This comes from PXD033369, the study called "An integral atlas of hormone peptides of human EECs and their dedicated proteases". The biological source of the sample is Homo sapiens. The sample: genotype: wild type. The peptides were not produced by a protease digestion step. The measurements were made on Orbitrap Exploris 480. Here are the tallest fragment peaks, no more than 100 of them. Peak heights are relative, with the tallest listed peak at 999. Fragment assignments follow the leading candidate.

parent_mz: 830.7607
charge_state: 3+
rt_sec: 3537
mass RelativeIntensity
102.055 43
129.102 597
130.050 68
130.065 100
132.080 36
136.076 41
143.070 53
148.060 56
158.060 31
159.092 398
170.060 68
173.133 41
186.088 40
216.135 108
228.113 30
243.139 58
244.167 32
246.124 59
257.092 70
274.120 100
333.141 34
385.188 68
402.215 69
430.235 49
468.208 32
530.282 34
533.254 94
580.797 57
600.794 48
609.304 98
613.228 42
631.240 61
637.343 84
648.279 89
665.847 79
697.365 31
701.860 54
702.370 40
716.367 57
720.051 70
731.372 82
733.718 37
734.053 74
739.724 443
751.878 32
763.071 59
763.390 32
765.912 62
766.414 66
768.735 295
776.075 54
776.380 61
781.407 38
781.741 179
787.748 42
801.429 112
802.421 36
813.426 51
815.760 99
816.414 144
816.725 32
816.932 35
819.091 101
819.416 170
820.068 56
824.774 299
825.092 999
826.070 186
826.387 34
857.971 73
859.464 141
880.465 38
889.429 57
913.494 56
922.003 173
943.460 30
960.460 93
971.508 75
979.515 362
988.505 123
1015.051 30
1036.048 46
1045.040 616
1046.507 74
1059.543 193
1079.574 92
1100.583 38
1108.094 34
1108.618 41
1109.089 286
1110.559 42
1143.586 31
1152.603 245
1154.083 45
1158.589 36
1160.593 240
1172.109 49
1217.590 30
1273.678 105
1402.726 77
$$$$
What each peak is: 148.06 y1 +E, 333.14 y3 +GQ, 731.37 y6 +RLE, 859.46 y7 +K, 430.24 y7 2+, 988.51 y8 +E, 1059.54 y9 +A, 530.28 y9 2+, 1160.59 y10 +T, 580.80 y10 2+, 1273.68 y11 +L, 637.34 y11 2+, 1402.73 y12 +E, 701.86 y12 2+, 765.91 y13 2+ +K, 801.43 y14 2+ +A, 857.97 y15 2+ +L, 922.00 y16 2+ +Q, 979.52 y17 2+ +D, 1045.04 y18 2+ +M, 1109.09 y19 2+ +K, 739.72 y19 3+, 1152.60 y20 2+ +S, 768.74 y20 3+, 274.12 b2 +WS, 402.22 b3 +K, 533.25 b4 +M, 648.28 b5 +D, 889.43 b7 +QL, 960.46 b8 +A, 1217.59 b10 +KE, 609.30 b10 2+, 665.85 b11 2+ +L, 716.37 b12 2+ +T, 751.88 b13 2+ +A, 816.41 b14 2+ +E, 880.47 b15 2+ +K, 1015.05 b17 2+ +RL, 1079.57 b18 2+ +E, 1108.09 b19 2+ +G, 1172.11 b20 2+ +Q, 130.05 y1-H2O, 913.49 y16-NH3 2+, 1100.58 y19-NH3 2+, 385.19 b3-NH3, 600.79 b10-NH3 2+, 246.12 a2, 825.09 prec-NH3 3+, 186.09 internal GQ, 216.14 internal SK, 102.06 immonium E, 159.09 immonium W, 766.41 y13 2+ iso1
Rank 1: WSKMDQLAKELTAEKRLEGQE
Estimated probability: 99%
Runners-up: none found
Monoisotopic mass: 2489.2584 Da
Matched intensity: 67%
Cleavages seen: 19 of 20
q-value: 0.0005
Precursor neutral mass: 2489.260 Da